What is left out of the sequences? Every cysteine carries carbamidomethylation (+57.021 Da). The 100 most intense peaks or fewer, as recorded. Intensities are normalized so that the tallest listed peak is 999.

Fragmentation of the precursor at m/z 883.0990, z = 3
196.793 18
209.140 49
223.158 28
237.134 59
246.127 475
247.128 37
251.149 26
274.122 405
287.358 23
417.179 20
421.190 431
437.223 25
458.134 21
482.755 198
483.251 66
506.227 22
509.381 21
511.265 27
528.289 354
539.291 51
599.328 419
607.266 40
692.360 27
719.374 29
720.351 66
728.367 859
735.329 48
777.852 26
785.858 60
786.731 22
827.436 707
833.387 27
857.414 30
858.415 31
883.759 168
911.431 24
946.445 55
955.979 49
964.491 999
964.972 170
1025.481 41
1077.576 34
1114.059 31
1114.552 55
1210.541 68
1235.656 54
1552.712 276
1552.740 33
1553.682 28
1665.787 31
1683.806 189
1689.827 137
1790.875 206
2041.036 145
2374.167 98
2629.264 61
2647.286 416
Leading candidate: CLFWLHTHDTTGTIHVEAPQQR
Posterior probability: 99%
Other possibilities: none in contention
Mods: only the fixed ones
Chemical formula: C117H175N35O34S
Bond coverage: 15 of 21
Source protein: Uncharacterized protein (NVIE_013950, A0A060HK17)
Location: 95-116
Protein's organism: Nitrososphaera viennensis
Order not shown by the fragments: C1-L2, H8-D9, P19-R22
Peak assignments: 528.29 y4 | 599.33 y5 | 728.37 y6 | 827.44 y7 | 964.49 y8 | 482.76 y8^2 | 1077.58 y9 | 539.29 y9^2 | 1235.66 y11 | 719.37 y13^2 | 1689.83 y15 | 1790.88 y16 | 2041.04 y18 | 1114.06 y19^2 | 2374.17 y20 | 274.12 b2 | 421.19 b3 | 607.27 b4 | 720.35 b5 | 857.41 b6 | 1210.54 b9 | 735.33 b12^2 | 785.86 b13^2 | 1683.81 b14 | 511.27 y4-17 | 1552.71 b13-18 | 1665.79 b14-18 | 833.39 b14-18^2 | 246.13 a2 | 692.36 a5 | 2647.29 p | 209.14 int(HV-28) | 237.13 int(HV) | 251.15 int(LH) | 247.13 a2+i | 858.42 b6+i | 1114.55 y19^2+i

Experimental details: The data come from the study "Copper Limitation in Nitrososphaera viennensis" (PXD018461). Species sampled: Nitrososphaera viennensis EN76. Sample conditions: strain: EN76; material: cells; treatment: copper limitation (TETA chelator); time: 13 days; extract: TRIzol protein extract. enzyme=trypsin. Spectra were acquired on Q Exactive Plus. Fragment m/z values are singly charged equivalents where a charge could be assigned, and as recorded otherwise.